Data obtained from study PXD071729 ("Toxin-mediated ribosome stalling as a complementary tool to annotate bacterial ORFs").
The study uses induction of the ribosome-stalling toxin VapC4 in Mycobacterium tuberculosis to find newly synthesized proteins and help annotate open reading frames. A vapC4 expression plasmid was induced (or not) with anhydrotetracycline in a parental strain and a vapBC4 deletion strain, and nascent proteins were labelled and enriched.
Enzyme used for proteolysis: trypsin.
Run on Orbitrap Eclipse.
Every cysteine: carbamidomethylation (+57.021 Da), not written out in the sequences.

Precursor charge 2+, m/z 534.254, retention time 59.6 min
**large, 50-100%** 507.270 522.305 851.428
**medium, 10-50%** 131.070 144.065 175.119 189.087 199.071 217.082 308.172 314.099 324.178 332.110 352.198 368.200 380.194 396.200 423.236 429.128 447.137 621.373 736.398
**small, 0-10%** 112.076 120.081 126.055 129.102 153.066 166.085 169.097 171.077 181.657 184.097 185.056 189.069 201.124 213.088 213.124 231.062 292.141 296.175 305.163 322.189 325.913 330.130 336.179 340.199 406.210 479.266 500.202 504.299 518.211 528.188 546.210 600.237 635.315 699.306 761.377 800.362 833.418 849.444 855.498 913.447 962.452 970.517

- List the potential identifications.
    DTDDVVTFR, probability 99%

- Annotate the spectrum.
  120.081 imm(F), 175.119 y1, 189.087 a2, 199.071 b2-H2O, 201.124 int(VT), 217.082 b2, 231.062 int(DD), 305.163 y2-NH3, 314.099 b3-H2O, 322.189 y2, 330.130 int(DDV), 332.110 b3, 406.210 y3-NH3, 423.236 y3, 429.128 b4-H2O, 447.137 b4, 504.299 y4-H2O, 518.211 a5, 522.305 y4, 546.210 b5, 621.373 y5, 736.398 y6, 833.418 y7-H2O, 851.428 y7